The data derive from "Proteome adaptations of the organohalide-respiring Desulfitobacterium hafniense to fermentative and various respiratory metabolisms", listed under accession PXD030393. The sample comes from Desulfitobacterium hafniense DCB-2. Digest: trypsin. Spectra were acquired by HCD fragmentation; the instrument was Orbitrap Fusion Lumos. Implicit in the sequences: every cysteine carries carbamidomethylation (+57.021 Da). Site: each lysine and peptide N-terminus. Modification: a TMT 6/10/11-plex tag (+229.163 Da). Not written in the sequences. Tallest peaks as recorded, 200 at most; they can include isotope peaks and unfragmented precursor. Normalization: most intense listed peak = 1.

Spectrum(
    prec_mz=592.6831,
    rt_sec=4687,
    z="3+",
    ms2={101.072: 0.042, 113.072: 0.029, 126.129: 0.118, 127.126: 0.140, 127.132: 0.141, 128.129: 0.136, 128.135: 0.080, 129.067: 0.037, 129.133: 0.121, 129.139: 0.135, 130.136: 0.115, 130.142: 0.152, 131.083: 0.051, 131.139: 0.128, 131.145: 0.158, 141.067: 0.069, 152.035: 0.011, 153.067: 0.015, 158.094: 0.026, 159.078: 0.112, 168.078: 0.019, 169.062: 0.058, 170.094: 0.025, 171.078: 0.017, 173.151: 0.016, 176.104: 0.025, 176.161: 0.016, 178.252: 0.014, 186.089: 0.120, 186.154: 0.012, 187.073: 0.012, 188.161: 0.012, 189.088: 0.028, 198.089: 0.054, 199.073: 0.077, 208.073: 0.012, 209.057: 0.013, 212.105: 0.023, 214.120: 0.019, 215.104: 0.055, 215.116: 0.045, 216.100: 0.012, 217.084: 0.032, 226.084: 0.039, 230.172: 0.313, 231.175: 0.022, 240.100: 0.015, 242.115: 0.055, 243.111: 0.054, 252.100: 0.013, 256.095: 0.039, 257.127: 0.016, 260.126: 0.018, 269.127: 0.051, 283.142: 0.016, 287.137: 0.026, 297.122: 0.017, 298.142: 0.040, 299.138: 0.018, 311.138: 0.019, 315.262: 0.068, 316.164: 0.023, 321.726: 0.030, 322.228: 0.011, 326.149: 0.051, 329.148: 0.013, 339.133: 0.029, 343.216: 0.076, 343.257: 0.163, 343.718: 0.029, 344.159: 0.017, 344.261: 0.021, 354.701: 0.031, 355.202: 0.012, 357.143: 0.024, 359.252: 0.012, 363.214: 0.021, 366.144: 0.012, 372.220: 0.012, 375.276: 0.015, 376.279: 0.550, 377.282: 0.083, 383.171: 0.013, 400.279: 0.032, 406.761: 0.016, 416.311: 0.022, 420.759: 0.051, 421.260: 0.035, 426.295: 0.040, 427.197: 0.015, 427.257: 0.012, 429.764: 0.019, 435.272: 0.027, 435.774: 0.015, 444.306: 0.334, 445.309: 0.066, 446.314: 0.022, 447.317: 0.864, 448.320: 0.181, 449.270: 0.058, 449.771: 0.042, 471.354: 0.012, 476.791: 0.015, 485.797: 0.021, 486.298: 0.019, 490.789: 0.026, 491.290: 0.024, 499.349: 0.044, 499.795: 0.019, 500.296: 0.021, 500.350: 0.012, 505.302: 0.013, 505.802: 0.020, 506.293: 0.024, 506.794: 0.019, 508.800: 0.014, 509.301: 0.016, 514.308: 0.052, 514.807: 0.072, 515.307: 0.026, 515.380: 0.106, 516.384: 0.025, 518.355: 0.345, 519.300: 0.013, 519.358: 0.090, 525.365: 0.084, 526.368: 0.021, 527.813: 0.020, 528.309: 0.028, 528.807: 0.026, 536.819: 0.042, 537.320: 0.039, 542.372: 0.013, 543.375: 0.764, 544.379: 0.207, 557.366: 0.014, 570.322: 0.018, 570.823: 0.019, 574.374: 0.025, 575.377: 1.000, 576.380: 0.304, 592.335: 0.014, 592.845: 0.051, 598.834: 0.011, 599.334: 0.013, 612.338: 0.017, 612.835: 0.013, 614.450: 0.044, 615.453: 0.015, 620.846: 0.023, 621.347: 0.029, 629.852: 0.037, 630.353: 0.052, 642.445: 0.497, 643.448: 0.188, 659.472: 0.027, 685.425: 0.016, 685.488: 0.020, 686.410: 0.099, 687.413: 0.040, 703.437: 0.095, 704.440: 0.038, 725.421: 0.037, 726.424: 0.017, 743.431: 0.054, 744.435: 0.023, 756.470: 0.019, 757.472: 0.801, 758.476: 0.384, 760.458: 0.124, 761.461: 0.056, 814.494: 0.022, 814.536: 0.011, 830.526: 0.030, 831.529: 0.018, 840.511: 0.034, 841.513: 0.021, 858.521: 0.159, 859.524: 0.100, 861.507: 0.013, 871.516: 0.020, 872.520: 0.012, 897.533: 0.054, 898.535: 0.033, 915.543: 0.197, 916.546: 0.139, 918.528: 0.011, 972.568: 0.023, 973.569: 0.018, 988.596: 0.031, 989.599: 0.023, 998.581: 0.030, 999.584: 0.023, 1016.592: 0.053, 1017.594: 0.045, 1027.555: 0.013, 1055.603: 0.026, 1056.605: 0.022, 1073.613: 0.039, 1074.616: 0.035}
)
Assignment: LTVVDTGTGQGAAK
Confidence: secure
Alternatives: none
PTMs: only the fixed ones
Molecular formula: C71[13C]8H136N18[15N]2O25
Calculated mass: 1775.0195 Da
Mass error: +4.5 ppm
Backbone bonds with an ion: 13 of 13
Protein: Band 7 protein (Dhaf_3314, B8G2I2)
Taxon: Desulfitobacterium hafniense
Measured neutral mass: 1775.027 Da
Order not shown by the fragments: none
Ion assignments: 101.072 Q immonium, 126.129 reporter ion, 127.126 reporter ion, 127.132 reporter ion, 128.129 reporter ion, 128.135 reporter ion, 129.067 GA internal, 129.133 reporter ion, 129.139 reporter ion, 130.136 reporter ion, 130.142 reporter ion, 131.083 TG-CO internal, 131.139 reporter ion, 131.145 reporter ion, 141.067 TG-H2O internal, 158.094 GQ-CO internal, 159.078 TG internal, 186.089 GQ internal, 189.088 DT-CO internal, 198.089 GTG-H2O internal, 199.073 DT-H2O internal, 215.104 VD internal, 216.100 GTG internal, 217.084 DT internal, 230.172 cleaved tag, 231.175 cleaved tag 13C, 242.115 TGT-H2O internal, 243.111 GQG internal, 257.127 QGA internal, 260.126 TGT internal, 269.127 TGQ-H2O internal, 287.137 TGQ internal, 315.262 a1, 343.257 b1, 344.159 GTGQ internal, 344.261 b1 13C, 359.252 y1-NH3, 372.220 y6-NH3++, 376.279 y1, 377.282 y1 13C, 416.311 a2, 426.295 b2-H2O, 444.306 b2, 445.309 b2 13C, 446.314 b2 13C2, 447.317 y2, 448.320 y2 13C, 515.380 a3, 516.384 a3 13C, 518.355 y3, 519.358 y3 13C, 525.365 b3-H2O, 526.368 b3-H2O 13C, 543.375 b3, 544.379 b3 13C, 557.366 y4-H2O, 575.377 y4, 576.380 y4 13C, 614.450 a4, 615.453 a4 13C, 642.445 b4, 643.448 b4 13C, 686.410 y5-NH3, 687.413 y5-NH3 13C, 703.437 y5, 704.440 y5 13C, 743.431 y6-NH3, 744.435 y6-NH3 13C, 757.472 b5, 758.476 b5 13C, 760.458 y6, 761.461 y6 13C, 830.526 a6, 831.529 a6 13C, 840.511 b6-H2O, 841.513 b6-H2O 13C, 858.521 b6, 859.524 b6 13C, 861.507 y7, 897.533 b7-H2O, 898.535 b7-H2O 13C, 915.543 b7, 916.546 b7 13C, 918.528 y8, 988.596 a8, 989.599 a8 13C, 998.581 b8-H2O, 999.584 b8-H2O 13C, 1016.592 b8, 1017.594 b8 13C, 1055.603 b9-H2O, 1056.605 b9-H2O 13C, 1073.613 b9, 1074.616 b9 13C